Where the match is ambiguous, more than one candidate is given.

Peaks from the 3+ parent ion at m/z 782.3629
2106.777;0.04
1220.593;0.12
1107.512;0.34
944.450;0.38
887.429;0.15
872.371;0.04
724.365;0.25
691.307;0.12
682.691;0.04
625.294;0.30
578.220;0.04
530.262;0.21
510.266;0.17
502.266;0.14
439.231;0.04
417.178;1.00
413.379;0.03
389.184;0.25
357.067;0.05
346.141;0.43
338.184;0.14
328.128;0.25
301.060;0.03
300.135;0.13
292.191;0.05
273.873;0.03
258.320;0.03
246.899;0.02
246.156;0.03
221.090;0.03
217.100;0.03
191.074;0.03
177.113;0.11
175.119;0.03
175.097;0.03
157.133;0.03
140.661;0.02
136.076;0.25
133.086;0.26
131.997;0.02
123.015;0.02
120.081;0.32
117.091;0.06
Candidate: (-17.03)-QSFAIGGSGSSYIYGYVDATYR (99%)
Calculated monoisotopic mass: 2344.0648 Da | Species: Homo sapiens | Neutral mass: 2344.067 Da | Order not shown by the fragments: Q1-F3, G6-Y12
Identified fragments: immonium F = 120.08, immonium Y = 136.08, y1 = 175.12, int YG = 221.09, b3-18 = 328.13, y2 = 338.18, b3 = 346.14, a4 = 389.18, b4 = 417.18, y3 = 439.23, a5 = 502.27, y4 = 510.27, b5 = 530.26, y5 = 625.29, y6 = 724.37, y7 = 887.43, y8 = 944.45, y9 = 1107.51, y10 = 1220.59

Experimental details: Biological source: Homo sapiens. Protease: trypsin. Note that fragmentation was by HCD.